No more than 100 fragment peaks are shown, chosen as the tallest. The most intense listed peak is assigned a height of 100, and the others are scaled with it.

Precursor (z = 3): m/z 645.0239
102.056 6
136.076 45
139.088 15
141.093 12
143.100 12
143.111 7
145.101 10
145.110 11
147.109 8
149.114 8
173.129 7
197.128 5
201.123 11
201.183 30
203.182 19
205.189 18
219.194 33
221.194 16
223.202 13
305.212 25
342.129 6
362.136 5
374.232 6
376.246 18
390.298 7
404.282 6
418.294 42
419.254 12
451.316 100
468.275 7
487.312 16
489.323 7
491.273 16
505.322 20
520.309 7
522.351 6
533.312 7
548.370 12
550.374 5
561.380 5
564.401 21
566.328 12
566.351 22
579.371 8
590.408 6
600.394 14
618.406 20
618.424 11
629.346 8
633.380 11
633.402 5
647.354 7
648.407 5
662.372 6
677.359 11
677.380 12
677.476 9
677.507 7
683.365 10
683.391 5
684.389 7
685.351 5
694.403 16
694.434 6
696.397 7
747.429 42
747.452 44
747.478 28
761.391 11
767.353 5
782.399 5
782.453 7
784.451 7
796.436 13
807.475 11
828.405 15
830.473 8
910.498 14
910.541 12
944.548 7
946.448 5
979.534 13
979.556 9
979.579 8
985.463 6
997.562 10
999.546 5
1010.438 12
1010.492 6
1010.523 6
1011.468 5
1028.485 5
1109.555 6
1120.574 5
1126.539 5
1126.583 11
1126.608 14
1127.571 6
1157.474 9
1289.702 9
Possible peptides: {"(itraq8)-ISLEYSELQDK(itraq8)": 0.99}
Modifications: an iTRAQ 8-plex tag on the N-terminus and an iTRAQ 8-plex tag on K11 | Formula: C72[13C]14H141N19[15N]2O28 | Calculated mass: 1932.0665 Da | Error: -8.6 ppm | Explained intensity: 35% | Bond coverage: 9 of 10 | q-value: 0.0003 | From protein: E3 ubiquitin protein ligase (RNF40, A0ABI7YD31) | Protein positions: 314-324 | Protein's organism: Felis catus | Measured neutral mass: 1932.050 Da | Stretches of unproven order: Y5-S6
Marked peaks: Imm-Y at 136.08, whole tag at 305.21, a(1) at 390.30, b(1) at 418.29, y(1) at 451.32, b(2)-H2O at 487.31, b(2) at 505.32, y(2) at 566.35, a(3) at 590.41, b(3)-H2O at 600.39, b(3) at 618.41, y(3)-NH3 at 677.38, y(3) at 694.40, b(4) at 747.45, y(4) at 807.48, b(6)-H2O at 979.53, b(6) at 997.56, b(7) at 1126.58

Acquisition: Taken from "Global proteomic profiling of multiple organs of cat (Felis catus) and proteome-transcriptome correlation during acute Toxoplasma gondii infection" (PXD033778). The sample material stems from Felis catus. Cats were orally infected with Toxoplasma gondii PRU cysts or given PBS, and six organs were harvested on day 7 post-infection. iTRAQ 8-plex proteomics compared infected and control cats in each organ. Experimental condition: time: 7 days post-infection. Proteolytic enzyme: trypsin. Spectrometer: TripleTOF 5600.